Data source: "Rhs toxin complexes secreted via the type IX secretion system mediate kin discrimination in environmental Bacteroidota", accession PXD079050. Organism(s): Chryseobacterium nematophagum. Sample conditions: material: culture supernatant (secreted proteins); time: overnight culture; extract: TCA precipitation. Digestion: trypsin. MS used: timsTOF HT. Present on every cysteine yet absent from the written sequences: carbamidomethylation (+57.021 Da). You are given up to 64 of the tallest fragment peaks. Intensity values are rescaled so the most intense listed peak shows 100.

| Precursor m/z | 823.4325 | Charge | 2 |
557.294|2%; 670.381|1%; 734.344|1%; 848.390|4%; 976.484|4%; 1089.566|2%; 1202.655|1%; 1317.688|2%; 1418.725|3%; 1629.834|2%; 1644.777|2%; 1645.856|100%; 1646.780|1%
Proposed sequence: AGVTDIIKNNSGDSVR - 90%
Modifications: none
Monoisotopic mass: 1644.8431 Da
Precursor error: +4.5 ppm
Intensity explained: 96%
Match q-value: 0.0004
Neutral mass: 1644.850 Da
Peptide ends: one end was not made by the enzyme
Order not shown by the fragments: A1-V3, N10-R16
Identified fragments:
- y7+, 734.344
- y8+, 848.390
- y9+, 976.484
- y10+, 1089.566
- y11+, 1202.655
- y12+, 1317.688
- y13+, 1418.725
- b6+, 557.294
- b7+, 670.381
- parent+, 1645.856